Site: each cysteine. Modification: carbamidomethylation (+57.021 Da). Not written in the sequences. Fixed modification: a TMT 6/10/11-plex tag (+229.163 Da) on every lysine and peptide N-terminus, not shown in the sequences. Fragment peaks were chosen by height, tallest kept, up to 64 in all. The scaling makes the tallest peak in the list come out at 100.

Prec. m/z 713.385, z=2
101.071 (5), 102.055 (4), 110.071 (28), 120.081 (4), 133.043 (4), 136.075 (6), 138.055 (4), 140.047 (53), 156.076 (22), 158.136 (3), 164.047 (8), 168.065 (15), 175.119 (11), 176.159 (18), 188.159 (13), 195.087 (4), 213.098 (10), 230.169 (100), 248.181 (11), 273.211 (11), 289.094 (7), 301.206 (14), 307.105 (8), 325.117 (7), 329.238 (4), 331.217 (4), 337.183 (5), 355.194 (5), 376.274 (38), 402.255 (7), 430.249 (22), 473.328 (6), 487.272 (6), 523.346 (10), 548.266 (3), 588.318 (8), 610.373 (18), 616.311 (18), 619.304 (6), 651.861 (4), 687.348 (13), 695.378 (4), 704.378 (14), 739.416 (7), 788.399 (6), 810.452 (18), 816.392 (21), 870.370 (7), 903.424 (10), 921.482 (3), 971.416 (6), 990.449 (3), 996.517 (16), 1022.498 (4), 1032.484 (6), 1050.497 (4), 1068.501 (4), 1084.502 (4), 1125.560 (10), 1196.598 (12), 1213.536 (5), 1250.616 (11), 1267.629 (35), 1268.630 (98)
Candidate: AEGEAESFK (very strong)
Modified residues: only the fixed ones
Molecular formula: C57[13C]8H102N12[15N]2O21
Calculated monoisotopic mass: 1424.7553 Da
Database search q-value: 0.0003
From protein: Tropomyosin (NEMVEDRAFT_v1g210012, A7SC63)
Protein positions: 45-53
Taxon: Nematostella vectensis
Measured neutral mass: 1424.755 Da
Order not fixed by the main ion series: none
Fragment ions:
101.071 5 ?
102.055 4 imm E
110.071 28 ?
120.081 4 imm F
133.043 4 ?
136.075 6 ?
138.055 4 ?
140.047 53 ?
156.076 22 ?
158.136 3 ?
164.047 8 ?
168.065 15 ?
175.119 11 ?
176.159 18 ?
188.159 13 ?
195.087 4 ?
213.098 10 ?
230.169 100 whole tag
248.181 11 ?
273.211 11 a1
289.094 7 ?
301.206 14 b1
307.105 8 ?
325.117 7 ?
329.238 4 ?
331.217 4 ?
337.183 5 ?
355.194 5 ?
376.274 38 y1
402.255 7 a2
430.249 22 b2
473.328 6 ?
487.272 6 b3
523.346 10 y2
548.266 3 ?
588.318 8 a4
610.373 18 y3
616.311 18 b4
619.304 6 ?
651.861 4 ?
687.348 13 b5
695.378 4 ?
704.378 14 precursor-H2O^2
739.416 7 y4
788.399 6 a6
810.452 18 y5
816.392 21 b6
870.370 7 ?
903.424 10 b7
921.482 3 y6-H2O
971.416 6 ?
990.449 3 ?
996.517 16 y7
1022.498 4 a8
1032.484 6 b8-H2O
1050.497 4 b8
1068.501 4 ?
1084.502 4 ?
1125.560 10 y8
1196.598 12 ?
1213.536 5 ?
1250.616 11 ?
1267.629 35 ?
1268.630 98 ?

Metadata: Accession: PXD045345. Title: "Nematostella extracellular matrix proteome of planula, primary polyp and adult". The sample was obtained from Nematostella vectensis. Sample details: material: decellularized mesoglea (extracellular matrix). Proteins were subjected to digestion with trypsin. These spectra were measured on Q Exactive.